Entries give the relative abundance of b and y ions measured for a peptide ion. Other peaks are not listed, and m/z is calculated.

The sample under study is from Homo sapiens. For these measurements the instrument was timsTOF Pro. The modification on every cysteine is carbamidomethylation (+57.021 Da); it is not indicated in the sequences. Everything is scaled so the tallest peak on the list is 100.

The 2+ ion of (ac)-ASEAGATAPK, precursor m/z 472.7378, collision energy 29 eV
-----
244.166(41) y2
330.130(69) b3
416.250(32) y4
487.287(28) y5
544.309(25) y6
615.346(38) y7
744.389(100) y8
-----

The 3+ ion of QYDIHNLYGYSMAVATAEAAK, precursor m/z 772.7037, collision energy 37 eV
-----
289.187(21) y3
292.129(16) b2
386.175(16) b6++
416.232(17) y9++
418.230(2) y4
442.717(41) b7++
481.752(21) y10++
489.267(10) y5
520.240(15) b4
524.248(22) b8++
525.268(31) y11++
552.759(31) b9++
590.314(41) y6
634.291(12) b10++
635.311(20) y13++
657.299(17) b5
661.352(64) y7
677.807(20) b11++
716.842(18) y14++
743.327(31) b12++
760.420(100) y8
771.342(24) b6
778.846(23) b13++
830.406(16) y16++
831.457(87) y9
884.426(12) b7
955.477(21) y18++
962.498(33) y10
1012.991(26) y19++
1047.489(11) b8
1049.530(32) y11
1104.511(16) b9
1212.593(12) y12
1267.574(16) b10
1269.614(12) y13
1354.606(12) b11
1485.647(4) b12
-----

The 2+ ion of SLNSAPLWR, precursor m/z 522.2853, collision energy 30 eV
-----
315.166(33) b3
474.282(34) y3
571.335(45) y4
642.372(75) y5
729.404(55) y6
843.447(100) y7
869.452(29) b8
-----

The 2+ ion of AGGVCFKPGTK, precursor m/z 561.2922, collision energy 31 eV
-----
402.235(100) y4
445.186(58) b5
530.330(45) y5
677.398(68) y6
837.429(47) y7
993.519(72) y9
1050.540(57) y10
-----

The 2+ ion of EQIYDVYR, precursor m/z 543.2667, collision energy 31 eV
-----
258.108(23) b2
338.182(11) y2
437.251(59) y3
552.278(44) y4
715.341(100) y5
748.351(11) b6
828.425(94) y6
956.484(22) y7
-----

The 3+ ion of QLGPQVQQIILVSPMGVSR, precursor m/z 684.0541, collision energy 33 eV
-----
323.671(49) y6++
418.241(14) y4
524.283(36) b5
623.351(100) b6
646.334(56) y6
733.366(42) y7
751.410(31) b7
832.435(17) y8
879.468(69) b8
945.519(36) y9
992.552(25) b9
1058.603(12) y10
1105.636(12) b10
1218.720(32) b11
-----

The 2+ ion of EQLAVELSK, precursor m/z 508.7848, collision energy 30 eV
-----
347.229(27) y3
476.271(56) y4
575.340(50) y5
646.377(100) y6
670.341(22) b6
759.461(34) y7
887.520(44) y8
-----

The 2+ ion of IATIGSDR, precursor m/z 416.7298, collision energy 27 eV
-----
286.176(73) b3
434.199(48) y4
547.283(31) y5
648.331(36) y6
658.341(65) b7
719.368(100) y7
-----

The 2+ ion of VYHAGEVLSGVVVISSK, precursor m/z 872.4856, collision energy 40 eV
-----
263.139(43) b2
321.177(76) y3
400.198(71) b3
434.261(67) y4
471.235(78) b4
528.257(43) b5
533.329(71) y5
632.398(65) y6
657.299(77) b6
731.466(74) y7
756.367(40) b7
788.488(84) y8
869.452(55) b8
875.520(14) y9
956.484(65) b9
1087.672(100) y11
1112.573(19) b11
1211.642(80) b12
1273.736(36) y13
1310.710(57) b13
1344.773(43) y14
1423.794(60) b14
-----

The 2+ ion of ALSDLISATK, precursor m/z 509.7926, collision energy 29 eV
-----
272.160(84) b3
406.230(100) y4
519.314(5) y5
632.398(55) y6
747.425(54) y7
834.457(75) y8
947.541(38) y9
-----

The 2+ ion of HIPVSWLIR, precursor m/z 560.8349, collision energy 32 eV
-----
251.150(54) b2
587.366(21) y4
674.398(20) y5
773.467(16) y6
833.467(12) b7
870.520(100) y7
983.604(14) y8
-----

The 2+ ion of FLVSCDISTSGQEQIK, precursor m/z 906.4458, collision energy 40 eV
-----
261.160(66) b2
360.228(55) b3
447.260(79) b4
645.357(92) y5
702.378(93) y6
722.318(100) b6
789.410(61) y7
835.402(73) b7
890.458(25) y8
977.490(70) y9
1023.482(67) b9
1205.601(65) y11
1452.663(36) y13
-----